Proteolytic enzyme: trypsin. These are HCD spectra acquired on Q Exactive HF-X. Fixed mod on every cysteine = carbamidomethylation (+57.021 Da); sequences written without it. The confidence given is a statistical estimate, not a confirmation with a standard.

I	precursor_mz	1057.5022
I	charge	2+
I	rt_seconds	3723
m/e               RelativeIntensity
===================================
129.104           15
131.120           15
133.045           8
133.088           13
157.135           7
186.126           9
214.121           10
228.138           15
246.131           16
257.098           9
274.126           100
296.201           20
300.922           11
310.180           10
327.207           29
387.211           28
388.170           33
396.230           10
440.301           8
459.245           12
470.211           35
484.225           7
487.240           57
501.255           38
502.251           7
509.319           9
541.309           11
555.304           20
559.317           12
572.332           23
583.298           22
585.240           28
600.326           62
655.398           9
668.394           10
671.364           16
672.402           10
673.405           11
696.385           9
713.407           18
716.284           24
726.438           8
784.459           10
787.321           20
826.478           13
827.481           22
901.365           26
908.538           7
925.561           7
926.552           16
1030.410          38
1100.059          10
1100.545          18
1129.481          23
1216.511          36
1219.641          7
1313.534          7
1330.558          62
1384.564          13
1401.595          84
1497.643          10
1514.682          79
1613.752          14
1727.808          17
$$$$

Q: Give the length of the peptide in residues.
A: The peptide is 18 residues long.

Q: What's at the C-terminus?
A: Lysine (K)

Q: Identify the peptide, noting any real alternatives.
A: ICLNVLANSVENAMDCYK (0.99)

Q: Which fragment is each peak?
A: 129.104 (y1-H2O+); 133.045 (immonium C(cam)); 186.126 (int NV-CO); 214.121 (int NV); 228.138 (int LN); 246.131 (a2+); 274.126 (b2+); 310.180 (y2+); 327.207 (int LNV); 387.211 (b3+); 388.170 (int CLN); 470.211 (y3+); 484.225 (b4-NH3+); 487.240 (int CLNV); 501.255 (b4+); 572.332 (a5+); 583.298 (b5-NH3+); 585.240 (y4+); 600.326 (b5+); 696.385 (b6-NH3+); 713.407 (b6+); 716.284 (y5+); 787.321 (y6+); 901.365 (y7+); 1030.410 (y8+); 1129.481 (y9+); 1216.511 (y10+); 1313.534 (y11-NH3+); 1330.558 (y11+); 1384.564 (y12-NH3+); 1401.595 (y12+); 1497.643 (y13-NH3+); 1514.682 (y13+); 1613.752 (y14+); 1727.808 (y15+)

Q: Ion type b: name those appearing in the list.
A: b2, b3, b4, b5 and b6.